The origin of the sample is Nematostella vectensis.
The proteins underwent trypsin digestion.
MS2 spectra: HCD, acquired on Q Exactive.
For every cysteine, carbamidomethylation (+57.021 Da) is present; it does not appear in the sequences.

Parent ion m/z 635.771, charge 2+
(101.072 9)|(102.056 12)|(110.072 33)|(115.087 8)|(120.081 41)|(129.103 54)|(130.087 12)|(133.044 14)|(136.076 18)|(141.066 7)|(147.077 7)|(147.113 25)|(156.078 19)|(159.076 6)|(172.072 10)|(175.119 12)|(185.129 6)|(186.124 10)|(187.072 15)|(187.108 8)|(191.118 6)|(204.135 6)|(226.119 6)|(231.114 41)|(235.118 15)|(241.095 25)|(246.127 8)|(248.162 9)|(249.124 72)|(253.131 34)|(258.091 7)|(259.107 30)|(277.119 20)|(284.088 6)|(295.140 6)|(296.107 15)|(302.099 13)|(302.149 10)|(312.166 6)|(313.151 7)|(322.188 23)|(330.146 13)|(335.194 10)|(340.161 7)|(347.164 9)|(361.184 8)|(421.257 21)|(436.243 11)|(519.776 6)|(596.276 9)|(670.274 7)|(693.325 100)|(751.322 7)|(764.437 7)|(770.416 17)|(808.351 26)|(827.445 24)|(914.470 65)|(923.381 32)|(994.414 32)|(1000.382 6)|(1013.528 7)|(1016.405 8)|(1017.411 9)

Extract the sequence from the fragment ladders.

The precursor at m/z 635.771, charge 2+, has a neutral mass of 1269.527 Da.

y ions read from the C-terminal end; the starting point is water plus a proton (19.018):
y1 147.113: +128.095 = K
y2 248.162: +101.049 = T
y3 335.194: +87.032 = S
y4 436.243: +101.049 = T
y5 596.276: +160.033 = C(+57.02)
y6 693.325: +97.049 = P
y7 808.351: +115.026 = D
y8 923.381: +115.030 = D
y9 994.414: +71.033 = A
How far from the last y ion to MH+? 276.12 = a gap that could be E + F

Together the steps give (276.12 Da)ADDPCTSTK, with each open stretch written as its mass.

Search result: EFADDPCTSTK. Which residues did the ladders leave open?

276.12 = EF (calculated 276.111)
Total: 1269.518 Da calculated, 1269.527 Da from the precursor.

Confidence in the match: 99%
Explained peaks: 693.33 is y6, 249.12 is a2, 129.10 is y1-H2O, 120.08 is imm F, 994.41 is y9, 923.38 is y8, 259.11 is b2-H2O, 808.35 is y7, 147.11 is y1, 277.12 is b2, 187.07 is int AD, 133.04 is imm C(cam), 302.10 is int ADD, 330.15 is b3-H2O, 102.06 is a1, 130.09 is y1-NH3, 436.24 is y4, 335.19 is y3, 596.28 is y5, 248.16 is y2, 347.16 is y6^2+, 258.09 is int PC, 159.08 is int AD-CO